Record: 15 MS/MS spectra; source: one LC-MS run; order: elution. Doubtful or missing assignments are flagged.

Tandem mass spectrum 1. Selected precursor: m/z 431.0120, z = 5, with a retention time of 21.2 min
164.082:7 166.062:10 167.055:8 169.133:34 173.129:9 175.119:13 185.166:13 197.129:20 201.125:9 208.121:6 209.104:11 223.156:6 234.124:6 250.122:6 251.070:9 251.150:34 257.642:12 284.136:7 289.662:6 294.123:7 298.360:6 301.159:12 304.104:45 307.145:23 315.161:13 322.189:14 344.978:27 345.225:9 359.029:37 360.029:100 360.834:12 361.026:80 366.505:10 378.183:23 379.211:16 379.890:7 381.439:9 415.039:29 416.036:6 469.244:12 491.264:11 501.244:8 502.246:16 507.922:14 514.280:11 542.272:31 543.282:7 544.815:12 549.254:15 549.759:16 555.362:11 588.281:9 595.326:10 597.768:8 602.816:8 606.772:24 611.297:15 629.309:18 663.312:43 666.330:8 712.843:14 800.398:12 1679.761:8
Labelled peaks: 307.15 -> y2 +C(cam)K; 378.18 -> y3 +A; 201.13 -> b2 +VT; 542.27 -> b5 +HGF; 629.31 -> b6 +S; 315.16 -> b6²⁺; 611.30 -> b6-H2O; 173.13 -> a2; 514.28 -> a5
Best match: VTHGFSGADLTEIC(cam)QRAC(cam)K at M+1, low

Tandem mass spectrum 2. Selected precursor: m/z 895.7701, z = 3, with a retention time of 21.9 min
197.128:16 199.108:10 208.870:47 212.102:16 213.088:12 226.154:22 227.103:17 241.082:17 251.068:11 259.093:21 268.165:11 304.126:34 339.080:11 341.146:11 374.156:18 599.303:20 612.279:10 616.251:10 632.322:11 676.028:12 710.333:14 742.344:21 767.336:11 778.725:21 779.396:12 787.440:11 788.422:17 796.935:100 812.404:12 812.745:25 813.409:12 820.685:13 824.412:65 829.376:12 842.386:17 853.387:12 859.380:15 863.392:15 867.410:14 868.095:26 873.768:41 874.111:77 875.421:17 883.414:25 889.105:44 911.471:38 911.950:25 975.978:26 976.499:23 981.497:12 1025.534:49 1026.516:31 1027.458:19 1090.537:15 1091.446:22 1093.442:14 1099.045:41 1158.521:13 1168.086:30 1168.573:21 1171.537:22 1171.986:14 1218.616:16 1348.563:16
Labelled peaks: 796.94 -> y13²⁺; 911.47 -> y16²⁺ +GGD; 975.98 -> y17²⁺ +E; 1025.53 -> y18²⁺ +V; 1099.05 -> y19²⁺ +F; 778.73 -> y20³⁺ +H; 1091.45 -> b10; 788.42 -> y13-NH3²⁺; 1090.54 -> y19-NH3²⁺; 616.25 -> b5-H2O; 873.77 -> precursor-CH4SO³⁺; 889.11 -> precursor-H2O³⁺
Best match: M(ox)TTHFVEGGDHGNREDKINQLIR at M+2, low

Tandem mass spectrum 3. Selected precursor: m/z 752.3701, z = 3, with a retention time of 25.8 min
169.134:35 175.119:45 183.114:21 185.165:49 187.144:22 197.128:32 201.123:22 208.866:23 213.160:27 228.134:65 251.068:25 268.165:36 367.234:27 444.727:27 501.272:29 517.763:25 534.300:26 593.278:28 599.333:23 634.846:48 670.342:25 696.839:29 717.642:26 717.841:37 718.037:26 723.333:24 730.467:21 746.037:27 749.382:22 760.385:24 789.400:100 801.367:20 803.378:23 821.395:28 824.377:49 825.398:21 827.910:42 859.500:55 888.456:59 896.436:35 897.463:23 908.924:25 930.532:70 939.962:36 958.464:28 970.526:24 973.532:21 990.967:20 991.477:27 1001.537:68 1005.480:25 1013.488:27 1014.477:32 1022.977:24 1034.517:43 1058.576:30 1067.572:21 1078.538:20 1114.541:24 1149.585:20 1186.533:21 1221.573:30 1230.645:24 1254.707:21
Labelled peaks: 175.12 -> y1 +R; 859.50 -> y7; 930.53 -> y8 +A; 1067.57 -> y9 +H; 534.30 -> y9²⁺; 1230.65 -> y10 +Y; 827.91 -> y14²⁺; 896.44 -> y15²⁺ +H; 939.96 -> y16²⁺ +S; 1013.49 -> y17²⁺ +F; 228.13 -> b2 +LN; 1186.53 -> b10; 746.04 -> precursor-NH3³⁺
Best match: LNFSHGTHEYHAETIELVR at M+2, high
Elemental formula: C100H149N29O31

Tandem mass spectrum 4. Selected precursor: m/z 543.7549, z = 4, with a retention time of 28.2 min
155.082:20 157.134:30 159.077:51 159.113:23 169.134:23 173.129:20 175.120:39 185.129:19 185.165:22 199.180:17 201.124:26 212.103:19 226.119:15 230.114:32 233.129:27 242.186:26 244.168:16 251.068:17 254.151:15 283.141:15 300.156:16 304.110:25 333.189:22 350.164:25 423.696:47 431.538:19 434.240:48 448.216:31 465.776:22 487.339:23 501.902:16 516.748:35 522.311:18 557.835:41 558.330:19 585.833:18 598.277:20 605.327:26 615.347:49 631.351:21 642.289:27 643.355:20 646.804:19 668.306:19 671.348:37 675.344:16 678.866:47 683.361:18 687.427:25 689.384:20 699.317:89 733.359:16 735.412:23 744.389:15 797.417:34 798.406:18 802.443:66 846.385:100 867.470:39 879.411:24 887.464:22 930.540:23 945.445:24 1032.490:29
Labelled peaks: 175.12 -> y1 +R; 333.19 -> y3 +AS; 642.29 -> y6 +GHD; 699.32 -> y7 +G; 350.16 -> y7²⁺; 846.39 -> y8 +F; 423.70 -> y8²⁺; 945.45 -> y9 +V; 1032.49 -> y10 +S; 516.75 -> y10²⁺; 598.28 -> y11²⁺ +Y; 646.80 -> y12²⁺ +P; 431.54 -> y12³⁺; 501.90 -> y15³⁺ +PGG; 448.22 -> b4; 668.31 -> b6 +YG; 879.41 -> b9 +PGG; 283.14 -> b3-H2O; 212.10 -> GPG internal
Best match: GKDFYGPGGPYSVFGGHDASR at M+1, high
Elemental formula: C98H135N27O30

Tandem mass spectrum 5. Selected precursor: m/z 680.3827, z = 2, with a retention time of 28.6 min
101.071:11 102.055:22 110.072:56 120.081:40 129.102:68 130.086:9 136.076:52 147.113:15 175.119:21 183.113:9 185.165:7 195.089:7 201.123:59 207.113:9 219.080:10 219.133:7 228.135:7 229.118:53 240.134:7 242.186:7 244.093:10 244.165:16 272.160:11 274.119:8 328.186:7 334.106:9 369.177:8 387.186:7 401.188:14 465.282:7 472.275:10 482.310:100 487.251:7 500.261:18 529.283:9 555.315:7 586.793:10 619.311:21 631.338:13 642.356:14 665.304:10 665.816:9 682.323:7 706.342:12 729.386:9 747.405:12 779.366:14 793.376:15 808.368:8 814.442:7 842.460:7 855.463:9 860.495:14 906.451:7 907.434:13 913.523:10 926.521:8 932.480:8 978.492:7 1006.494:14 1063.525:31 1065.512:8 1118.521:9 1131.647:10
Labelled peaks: 219.13 -> y2 +VT; 619.31 -> y6; 747.41 -> y7 +K; 860.50 -> y8 +L; 1131.65 -> y11 +TGI; 229.12 -> b2 +VE; 387.19 -> b4 +TG; 102.06 -> y1-H2O; 555.32 -> y6-CH4SO; 369.18 -> b4-H2O; 201.12 -> a2; 272.16 -> TGI internal; 401.19 -> PGM(ox)V internal
Best match: VETGILKPGM(ox)VVT, medium; VETGILKP(ox)GMVVT, very low

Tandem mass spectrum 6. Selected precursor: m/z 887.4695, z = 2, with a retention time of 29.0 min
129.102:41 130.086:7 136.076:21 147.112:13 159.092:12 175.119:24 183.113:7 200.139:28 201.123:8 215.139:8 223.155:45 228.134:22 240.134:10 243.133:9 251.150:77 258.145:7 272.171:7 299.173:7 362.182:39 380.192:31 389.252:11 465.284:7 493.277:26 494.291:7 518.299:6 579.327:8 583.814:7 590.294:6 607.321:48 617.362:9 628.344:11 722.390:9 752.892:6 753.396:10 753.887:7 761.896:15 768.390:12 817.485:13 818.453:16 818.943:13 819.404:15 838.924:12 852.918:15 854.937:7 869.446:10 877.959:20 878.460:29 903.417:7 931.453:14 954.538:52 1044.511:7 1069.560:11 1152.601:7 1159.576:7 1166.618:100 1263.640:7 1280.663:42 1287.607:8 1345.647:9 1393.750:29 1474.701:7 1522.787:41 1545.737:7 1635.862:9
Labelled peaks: 175.12 -> y1 +R; 389.25 -> y3 +TL; 518.30 -> y4 +E; 617.36 -> y5 +V; 817.49 -> y7 +SI; 954.54 -> y8 +H; 1069.56 -> y9 +D; 1166.62 -> y10 +P; 583.81 -> y10²⁺; 1280.66 -> y11 +N; 1393.75 -> y12 +L; 1522.79 -> y13 +E; 761.90 -> y13²⁺; 1635.86 -> y14 +L; 818.45 -> y14²⁺; 251.15 -> b2 +HL; 380.19 -> b3 +E; 493.28 -> b4 +L; 607.32 -> b5 +N; 819.40 -> b7 +PD; 1263.64 -> y11-NH3; 752.89 -> y13-H2O²⁺; 753.40 -> y13-NH3²⁺; 362.18 -> b3-H2O; 590.29 -> b5-NH3; 223.16 -> a2; 465.28 -> a4; 579.33 -> a5; 877.96 -> precursor-H2O²⁺; 878.46 -> precursor-NH3²⁺; 183.11 -> SI-H2O internal; 200.14 -> LN-CO internal; 201.12 -> SI internal; 215.14 -> TL internal; 228.13 -> LN internal; 243.13 -> LE internal
Best match: HLELNPDHSIVETLR at M+1, high
Elemental formula: C77H125N23O25

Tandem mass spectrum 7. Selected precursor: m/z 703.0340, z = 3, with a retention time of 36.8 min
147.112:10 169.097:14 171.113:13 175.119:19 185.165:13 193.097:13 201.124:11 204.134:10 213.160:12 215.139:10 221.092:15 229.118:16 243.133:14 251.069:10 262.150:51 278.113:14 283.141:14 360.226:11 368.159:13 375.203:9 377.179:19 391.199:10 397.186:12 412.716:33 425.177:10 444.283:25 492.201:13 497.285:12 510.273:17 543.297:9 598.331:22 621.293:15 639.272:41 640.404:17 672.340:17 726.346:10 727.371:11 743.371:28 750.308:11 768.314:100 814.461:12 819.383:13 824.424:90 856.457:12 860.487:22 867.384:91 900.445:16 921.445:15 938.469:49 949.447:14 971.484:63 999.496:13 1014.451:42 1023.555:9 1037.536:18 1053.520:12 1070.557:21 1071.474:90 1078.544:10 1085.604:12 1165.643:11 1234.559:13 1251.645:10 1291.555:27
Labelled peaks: 147.11 -> y1 +K; 204.13 -> y2 +G; 360.23 -> y4 +GV; 497.29 -> y5 +H; 598.33 -> y6 +T; 727.37 -> y7 +E; 824.42 -> y8 +P; 412.72 -> y8²⁺; 938.47 -> y9 +N; 1037.54 -> y10 +V; 1251.65 -> y12 +DV; 169.10 -> b2 +AP; 743.37 -> b7; 856.46 -> b8 +I; 971.48 -> b9 +D; 1070.56 -> b10 +V; 921.45 -> y9-NH3; 510.27 -> y10-H2O²⁺; 726.35 -> b7-NH3; 1053.52 -> b10-NH3; 283.14 -> PAN internal; 368.16 -> ETH internal; 375.20 -> NFL internal; 425.18 -> ETHG internal
Best match: APANFLEIDVVNPETHGVGK, high
Elemental formula: C94H147N25O30

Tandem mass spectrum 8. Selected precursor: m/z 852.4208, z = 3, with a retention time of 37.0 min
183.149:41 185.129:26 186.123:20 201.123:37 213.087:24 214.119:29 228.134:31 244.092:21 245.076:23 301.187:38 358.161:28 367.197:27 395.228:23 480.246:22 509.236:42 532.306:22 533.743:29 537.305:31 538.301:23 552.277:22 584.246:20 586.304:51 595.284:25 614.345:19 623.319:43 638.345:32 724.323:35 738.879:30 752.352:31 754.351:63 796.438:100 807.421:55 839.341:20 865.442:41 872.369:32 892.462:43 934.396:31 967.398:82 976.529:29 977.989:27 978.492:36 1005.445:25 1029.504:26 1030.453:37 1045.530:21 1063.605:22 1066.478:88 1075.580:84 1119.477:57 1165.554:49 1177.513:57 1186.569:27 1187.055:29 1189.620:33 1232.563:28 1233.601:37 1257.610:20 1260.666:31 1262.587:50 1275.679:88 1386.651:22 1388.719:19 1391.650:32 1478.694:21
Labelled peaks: 552.28 -> y5; 623.32 -> y6 +A; 752.35 -> y7 +E; 865.44 -> y8 +L; 1075.58 -> y10 +PI; 538.30 -> y10²⁺; 1189.62 -> y11 +N; 1260.67 -> y12 +A; 1388.72 -> y13 +Q; 595.28 -> b6; 724.32 -> b7 +E; 839.34 -> b8 +D; 967.40 -> b9 +Q; 1066.48 -> b10 +V; 533.74 -> b10²⁺; 1165.55 -> b11 +V; 1478.69 -> b14 +QAN; 201.12 -> y2-NH3; 586.30 -> y11-H2O²⁺; 892.46 -> b17-H2O²⁺; 244.09 -> EGG internal; 358.16 -> LED internal
Best match: HEGGTLEDQVVQANPILEAYGNAK at M+2, high
Elemental formula: C110H173N31O39

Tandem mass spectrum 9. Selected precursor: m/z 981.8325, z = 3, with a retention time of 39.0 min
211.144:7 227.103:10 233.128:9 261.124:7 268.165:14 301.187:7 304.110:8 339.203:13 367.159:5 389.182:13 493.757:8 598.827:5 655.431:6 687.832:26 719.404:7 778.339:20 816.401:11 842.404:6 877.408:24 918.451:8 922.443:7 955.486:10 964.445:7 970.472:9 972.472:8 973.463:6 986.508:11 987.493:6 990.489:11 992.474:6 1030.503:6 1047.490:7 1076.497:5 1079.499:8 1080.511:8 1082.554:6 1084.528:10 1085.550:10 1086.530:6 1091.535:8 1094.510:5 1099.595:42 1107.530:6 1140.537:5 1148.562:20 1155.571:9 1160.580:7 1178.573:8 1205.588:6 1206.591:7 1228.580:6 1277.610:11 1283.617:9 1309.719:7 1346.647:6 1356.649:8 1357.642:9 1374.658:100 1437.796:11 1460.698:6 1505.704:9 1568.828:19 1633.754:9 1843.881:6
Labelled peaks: 778.34 -> y6; 877.41 -> y7 +V; 990.49 -> y8 +I; 1091.54 -> y9 +T; 1148.56 -> y10 +G; 1277.61 -> y11 +E; 1374.66 -> y12 +P; 687.83 -> y12²⁺; 1505.70 -> y13 +M; 1633.75 -> y15 +GA; 1843.88 -> y17 +PI; 922.44 -> y17²⁺; 301.19 -> b3 +KAT; 986.51 -> b9; 493.76 -> b9²⁺; 1099.60 -> b10 +L; 598.83 -> b11²⁺ +P; 1309.72 -> b12 +I; 1437.80 -> b14 +GA; 719.40 -> b14²⁺; 1568.83 -> b15 +M; 972.47 -> y8-H2O; 973.46 -> y8-NH3; 1356.65 -> y12-H2O; 1357.64 -> y12-NH3; 970.47 -> y18-NH3²⁺; 1107.53 -> y20-NH3²⁺; 1082.55 -> b10-NH3; 211.14 -> LP internal; 227.10 -> PE internal; 268.17 -> PIG internal; 339.20 -> PIGA internal
Best match: KATLQIGNC(cam)LPIGAMPEGTIVC(cam)NVEEK at M+1, high
Elemental formula: C125H212N34O41S3

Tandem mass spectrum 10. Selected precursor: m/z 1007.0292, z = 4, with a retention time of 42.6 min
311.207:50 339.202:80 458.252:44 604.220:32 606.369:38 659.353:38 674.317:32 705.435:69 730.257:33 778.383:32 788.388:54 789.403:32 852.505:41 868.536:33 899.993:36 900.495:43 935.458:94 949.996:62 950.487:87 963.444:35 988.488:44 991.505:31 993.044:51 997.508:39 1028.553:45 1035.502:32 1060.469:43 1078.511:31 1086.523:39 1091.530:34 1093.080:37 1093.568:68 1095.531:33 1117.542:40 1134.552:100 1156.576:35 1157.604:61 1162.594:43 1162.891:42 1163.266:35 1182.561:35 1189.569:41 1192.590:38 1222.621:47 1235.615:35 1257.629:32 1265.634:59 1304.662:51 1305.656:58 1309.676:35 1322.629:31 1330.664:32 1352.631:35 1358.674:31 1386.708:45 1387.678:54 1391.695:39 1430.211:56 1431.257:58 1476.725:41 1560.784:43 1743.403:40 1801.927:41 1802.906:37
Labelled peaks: 458.25 -> y3 +PWR; 899.99 -> y15²⁺; 993.04 -> y17²⁺ +SV; 1028.55 -> y18²⁺ +A; 1093.08 -> y19²⁺ +E; 1157.60 -> y20²⁺ +E; 1265.63 -> y22²⁺ +SE; 1430.21 -> y26²⁺; 991.51 -> y27³⁺ +L; 1743.40 -> y32²⁺; 1162.59 -> y32³⁺; 900.50 -> y15²⁺ iso1
Best match: TVPAAVPGIVFLSGGQSEEEASVNLNAINQYPGKKPWR at M+1, fairly high
Elemental formula: C181H283N49O55

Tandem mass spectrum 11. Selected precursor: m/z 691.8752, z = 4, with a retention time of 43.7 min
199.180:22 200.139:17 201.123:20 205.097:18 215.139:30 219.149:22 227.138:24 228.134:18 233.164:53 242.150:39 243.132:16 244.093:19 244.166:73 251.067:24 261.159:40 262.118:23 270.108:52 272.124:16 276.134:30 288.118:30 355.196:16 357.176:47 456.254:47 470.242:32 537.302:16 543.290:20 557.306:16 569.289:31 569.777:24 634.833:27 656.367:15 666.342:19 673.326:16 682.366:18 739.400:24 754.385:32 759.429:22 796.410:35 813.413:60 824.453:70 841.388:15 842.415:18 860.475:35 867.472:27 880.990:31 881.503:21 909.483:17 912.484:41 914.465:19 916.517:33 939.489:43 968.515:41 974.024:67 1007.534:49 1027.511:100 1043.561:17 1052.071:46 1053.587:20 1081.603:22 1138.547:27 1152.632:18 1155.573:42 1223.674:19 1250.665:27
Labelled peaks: 244.17 -> y2 +PK; 1250.67 -> y10; 739.40 -> y12²⁺ +NI; 824.45 -> y14²⁺ +GL; 880.99 -> y15²⁺ +L; 916.52 -> y16²⁺ +A; 974.02 -> y17²⁺ +D; 1052.07 -> y19²⁺ +GV; 288.12 -> b3 +GTE; 227.14 -> y2-NH3; 1043.56 -> y19-NH3²⁺; 270.11 -> b3-H2O; 914.47 -> b9-H2O; 242.15 -> ALG internal; 272.12 -> GVD internal; 357.18 -> DALG internal
Best match: GTELFLGVDALGLNIYEKEDKLTPK at M+1, fairly high
Elemental formula: C126H203N29O40

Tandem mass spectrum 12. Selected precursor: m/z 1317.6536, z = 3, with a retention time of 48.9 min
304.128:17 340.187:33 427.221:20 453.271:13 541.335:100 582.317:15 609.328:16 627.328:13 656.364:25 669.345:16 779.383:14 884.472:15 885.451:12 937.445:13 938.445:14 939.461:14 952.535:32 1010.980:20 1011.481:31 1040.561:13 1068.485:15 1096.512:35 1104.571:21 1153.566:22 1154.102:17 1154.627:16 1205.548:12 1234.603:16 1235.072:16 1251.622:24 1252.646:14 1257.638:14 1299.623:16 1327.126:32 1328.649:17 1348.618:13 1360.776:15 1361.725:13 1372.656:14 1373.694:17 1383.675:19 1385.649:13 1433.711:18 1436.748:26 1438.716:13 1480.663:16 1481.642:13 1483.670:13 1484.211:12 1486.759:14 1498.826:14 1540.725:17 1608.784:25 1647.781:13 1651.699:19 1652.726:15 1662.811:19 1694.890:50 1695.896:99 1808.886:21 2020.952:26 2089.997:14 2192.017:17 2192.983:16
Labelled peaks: 541.34 -> y5; 656.36 -> y6 +D; 884.47 -> y8 +LD; 1104.57 -> y10 +GY; 1251.62 -> y11 +F; 1436.75 -> y13 +GK; 1608.78 -> y15 +GD; 1808.89 -> y17 +AE; 2020.95 -> y19 +PD; 1010.98 -> y19²⁺; 2192.02 -> y21 +GN; 1096.51 -> y21²⁺; 1234.60 -> y23²⁺ +YI; 1327.13 -> y25²⁺ +GQ; 1383.68 -> y26²⁺ +L; 1540.73 -> y29²⁺ +NTV; 627.33 -> b6; 1361.73 -> y12-H2O; 609.33 -> b6-H2O; 340.19 -> PIE internal; 427.22 -> SPIE internal; 453.27 -> PIEL internal; 582.32 -> PIELE internal; 1011.48 -> y19²⁺ iso1
Best match: SISPIELENTVLGQYIGNPDAEGDGKFGYLDDPTVPK at M+2, fairly high
Elemental formula: C176H270N42O61

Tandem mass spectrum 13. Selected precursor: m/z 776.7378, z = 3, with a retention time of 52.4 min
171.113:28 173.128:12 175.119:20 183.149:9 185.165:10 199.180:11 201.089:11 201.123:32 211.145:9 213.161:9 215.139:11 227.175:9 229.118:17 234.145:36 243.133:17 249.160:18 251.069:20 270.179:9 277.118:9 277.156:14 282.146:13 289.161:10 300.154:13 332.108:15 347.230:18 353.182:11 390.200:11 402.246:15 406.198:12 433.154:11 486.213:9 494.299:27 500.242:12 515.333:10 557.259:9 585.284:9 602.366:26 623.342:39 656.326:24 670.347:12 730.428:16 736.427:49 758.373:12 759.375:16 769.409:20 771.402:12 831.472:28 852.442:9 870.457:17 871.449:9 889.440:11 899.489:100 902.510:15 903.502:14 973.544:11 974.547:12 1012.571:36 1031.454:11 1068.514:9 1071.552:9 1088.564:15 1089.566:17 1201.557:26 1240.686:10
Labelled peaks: 234.15 -> y2 +SK; 347.23 -> y3 +L; 494.30 -> y4 +F; 623.34 -> y5 +E; 736.43 -> y6 +L; 899.49 -> y7 +Y; 1012.57 -> y8 +L; 1240.69 -> y10 +DL; 171.11 -> b2 +AV; 270.18 -> b3 +V; 585.28 -> b6 +GEE; 656.33 -> b7 +A; 769.41 -> b8 +L; 870.46 -> b9 +T; 1201.56 -> b12 +SED; 852.44 -> b9-H2O; 1068.51 -> b11-H2O; 173.13 -> LS-CO internal; 199.18 -> LL-CO internal; 201.09 -> EA internal; 201.12 -> LS internal; 215.14 -> LT internal; 227.18 -> LL internal; 229.12 -> DL internal; 243.13 -> LE internal; 249.16 -> LY-CO internal; 277.12 -> EF internal; 277.16 -> LY internal; 332.11 -> SED internal; 390.20 -> LEF internal; 406.20 -> YLE internal; 433.15 -> TSED internal
Best match: AVVGEEALTSEDLLYLEFLSK at M+2, high
Elemental formula: C106H168N22O36

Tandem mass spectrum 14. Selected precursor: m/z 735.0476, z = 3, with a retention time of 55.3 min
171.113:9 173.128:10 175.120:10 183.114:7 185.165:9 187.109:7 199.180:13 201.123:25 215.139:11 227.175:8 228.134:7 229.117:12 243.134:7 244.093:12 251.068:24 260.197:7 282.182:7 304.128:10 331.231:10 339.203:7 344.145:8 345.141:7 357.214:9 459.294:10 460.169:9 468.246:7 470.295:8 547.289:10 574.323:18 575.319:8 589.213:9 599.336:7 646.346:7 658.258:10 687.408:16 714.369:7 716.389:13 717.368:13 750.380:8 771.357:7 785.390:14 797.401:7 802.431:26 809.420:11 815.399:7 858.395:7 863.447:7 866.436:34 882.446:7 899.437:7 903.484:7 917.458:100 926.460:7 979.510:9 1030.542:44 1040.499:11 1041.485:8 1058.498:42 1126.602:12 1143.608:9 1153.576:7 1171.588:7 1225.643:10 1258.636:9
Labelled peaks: 260.20 -> y2 +LK; 331.23 -> y3 +A; 459.29 -> y4 +Q; 574.32 -> y5 +D; 687.41 -> y6 +L; 802.43 -> y7 +D; 917.46 -> y8 +D; 1030.54 -> y9 +I; 1143.61 -> y10 +L; 1258.64 -> y11 +D; 201.12 -> b2 +LS; 357.21 -> b4 +VG; 470.30 -> b5 +L; 599.34 -> b6 +E; 714.37 -> b7 +D; 815.40 -> b8 +T; 1058.50 -> b10 +QD; 1171.59 -> b11 +L; 785.39 -> y7-NH3; 899.44 -> y8-H2O; 1126.60 -> y10-NH3; 183.11 -> b2-H2O; 282.18 -> b3-H2O; 339.20 -> b4-H2O; 797.40 -> b8-H2O; 926.46 -> b9-NH3; 1040.50 -> b10-H2O; 1041.49 -> b10-NH3; 1153.58 -> b11-H2O; 173.13 -> a2; 171.11 -> GL internal; 187.11 -> SV internal; 199.18 -> LI-CO internal; 215.14 -> LE-CO internal; 227.18 -> LI internal; 229.12 -> DL internal; 243.13 -> LE internal; 244.09 -> QD internal; 344.15 -> IDD internal; 345.14 -> DTQ internal; 460.17 -> DTQD internal
Best match: LSVGLEDTQDLIDDLDQALK at M+2, high
Elemental formula: C94H157N23O37

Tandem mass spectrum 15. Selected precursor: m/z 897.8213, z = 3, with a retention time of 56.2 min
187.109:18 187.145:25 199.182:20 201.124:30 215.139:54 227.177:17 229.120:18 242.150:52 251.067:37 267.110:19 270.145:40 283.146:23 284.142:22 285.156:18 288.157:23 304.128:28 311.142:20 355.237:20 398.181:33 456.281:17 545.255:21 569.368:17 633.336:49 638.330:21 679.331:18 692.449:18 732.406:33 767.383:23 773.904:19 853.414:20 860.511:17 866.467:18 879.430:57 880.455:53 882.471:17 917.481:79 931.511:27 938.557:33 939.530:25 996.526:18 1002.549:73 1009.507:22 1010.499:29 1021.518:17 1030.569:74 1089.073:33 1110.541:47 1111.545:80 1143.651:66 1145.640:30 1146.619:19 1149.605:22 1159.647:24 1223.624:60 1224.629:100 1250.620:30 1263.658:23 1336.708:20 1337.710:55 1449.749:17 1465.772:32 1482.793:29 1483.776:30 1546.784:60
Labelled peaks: 679.33 -> y5; 1002.55 -> y8 +PLL; 1149.61 -> y9 +F; 1263.66 -> y10 +N; 1449.75 -> y11 +W; 1546.78 -> y12 +P; 773.90 -> y12²⁺; 267.11 -> b2 +HE; 633.34 -> b6; 732.41 -> b7 +V; 917.48 -> b9 +GQ; 1030.57 -> b10 +I; 1143.65 -> b11 +I; 1482.79 -> y12-CH4SO; 285.16 -> VGQ internal; 355.24 -> QII internal; 398.18 -> PWN internal; 545.26 -> PWNF internal
Best match: HEPVGIVGQIIPWNFPLLM(ox)QAWK at M+2, fairly high; HEPVGIVGQIIPWNFPLLMQAW(ox)K at M+2, very low
Elemental formula: C129H193N31O30S

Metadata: The sample under study is from Pocillopora acuta. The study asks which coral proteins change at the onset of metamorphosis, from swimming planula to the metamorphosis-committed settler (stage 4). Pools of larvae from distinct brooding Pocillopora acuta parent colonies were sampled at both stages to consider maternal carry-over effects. Proteins were proteolysed with trypsin. The measurements used Q Exactive HF as the mass spectrometer and HCD for fragmentation.